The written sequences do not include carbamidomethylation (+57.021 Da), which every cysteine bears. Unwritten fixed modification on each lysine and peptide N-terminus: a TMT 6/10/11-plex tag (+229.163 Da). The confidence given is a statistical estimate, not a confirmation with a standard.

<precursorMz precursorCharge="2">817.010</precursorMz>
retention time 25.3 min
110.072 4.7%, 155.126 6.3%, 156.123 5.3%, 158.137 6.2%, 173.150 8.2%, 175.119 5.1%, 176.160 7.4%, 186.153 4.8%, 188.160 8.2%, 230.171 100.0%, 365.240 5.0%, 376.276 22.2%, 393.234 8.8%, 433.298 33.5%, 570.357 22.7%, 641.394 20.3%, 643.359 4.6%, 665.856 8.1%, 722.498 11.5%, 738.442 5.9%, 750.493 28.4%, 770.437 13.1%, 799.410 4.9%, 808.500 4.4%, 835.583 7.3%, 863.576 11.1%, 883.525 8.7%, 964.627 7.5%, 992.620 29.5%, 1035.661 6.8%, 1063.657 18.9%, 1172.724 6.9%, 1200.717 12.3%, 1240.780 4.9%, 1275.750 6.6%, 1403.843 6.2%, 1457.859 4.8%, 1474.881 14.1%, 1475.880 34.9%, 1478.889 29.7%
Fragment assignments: y1 376.276; y2 433.298; y3 570.357; y4 641.394; y5 770.437; y6 883.525; y7 1240.780; b1 393.234; b2 750.493; b3 863.576; b4 992.620; b5 1063.657; b6 1200.717; a1 365.240; a2 722.498; a3 835.583; a4 964.627; a5 1035.661; a6 1172.724; prec-NH3 2+ 808.500; imm H 110.072; whole tag 230.171
Match: YKIEAHGK, 0.99
Share of listed intensity explained: 69%
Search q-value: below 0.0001
Protein match: Titin (Ttn, A2ASS6)
Protein positions: 2584-2591
Precursor neutral mass: 1632.005 Da
Order taken from the database: none

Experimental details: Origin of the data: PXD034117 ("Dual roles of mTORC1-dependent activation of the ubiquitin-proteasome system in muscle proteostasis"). The sample comes from Mus musculus. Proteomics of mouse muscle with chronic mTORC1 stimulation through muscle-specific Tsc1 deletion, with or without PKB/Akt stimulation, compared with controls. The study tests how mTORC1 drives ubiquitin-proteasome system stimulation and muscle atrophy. Sample details: material: skeletal muscle. Digestion of the proteins employed trypsin. Instrument | Q Exactive HF.